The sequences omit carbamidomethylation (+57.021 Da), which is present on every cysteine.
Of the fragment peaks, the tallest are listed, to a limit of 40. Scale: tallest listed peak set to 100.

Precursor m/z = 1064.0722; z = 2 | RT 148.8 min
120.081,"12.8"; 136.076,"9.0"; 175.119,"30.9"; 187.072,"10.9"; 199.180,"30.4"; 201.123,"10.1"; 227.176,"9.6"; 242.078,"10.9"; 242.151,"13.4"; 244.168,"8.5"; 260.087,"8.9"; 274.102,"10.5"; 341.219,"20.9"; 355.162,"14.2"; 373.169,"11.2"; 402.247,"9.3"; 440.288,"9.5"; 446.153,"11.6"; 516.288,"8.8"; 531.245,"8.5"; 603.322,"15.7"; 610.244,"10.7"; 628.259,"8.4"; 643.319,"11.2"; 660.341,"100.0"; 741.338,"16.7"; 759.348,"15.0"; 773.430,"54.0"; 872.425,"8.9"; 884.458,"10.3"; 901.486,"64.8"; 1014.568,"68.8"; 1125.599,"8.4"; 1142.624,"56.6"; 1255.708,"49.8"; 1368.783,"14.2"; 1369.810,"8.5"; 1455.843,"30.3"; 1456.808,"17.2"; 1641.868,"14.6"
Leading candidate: LLDGSGESLLQLQIGSNNLR
Reliability: confident, 99%
Theoretical neutral mass: 2126.1331 Da
Share of listed intensity explained: 83%
Backbone bonds with an ion: 14 of 19
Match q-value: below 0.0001
Residues whose order the peaks leave open: D3-S5, G6-E7, N18-L19
Ion assignments:
y6: 660.341
y9: 1014.568
y8: 901.486
y10: 1142.624
y7: 773.430
y11: 1255.708
y1: 175.119
a2: 199.180
y13: 1455.843
b8-H2O: 741.338
y5: 603.322
b8: 759.348
y15: 1641.868
y12: 1368.783
LQ internal: 242.151
y6-NH3: 643.319
LDGS internal: 373.169
DGS-H2O internal: 242.078
GE internal: 187.072
SGE internal: 274.102
y8-NH3: 884.458
SL internal: 201.123
b2: 227.176
y3: 402.247
b9: 872.425
DGS internal: 260.087
y4: 516.288
y10-NH3: 1125.599

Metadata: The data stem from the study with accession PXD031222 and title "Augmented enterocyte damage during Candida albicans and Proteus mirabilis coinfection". Species in the dataset: Candida albicans and Proteus mirabilis HI4320. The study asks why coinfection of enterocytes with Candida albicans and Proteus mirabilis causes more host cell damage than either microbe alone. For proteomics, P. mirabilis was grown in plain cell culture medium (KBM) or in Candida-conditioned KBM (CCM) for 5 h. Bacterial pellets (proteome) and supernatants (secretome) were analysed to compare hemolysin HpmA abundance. Recorded for this sample: strain: HI4320; medium: KBM cell culture medium; treatment: none (unconditioned medium); time: 5 h. Cleaved with trypsin. Analysis was carried out on Q Exactive HF.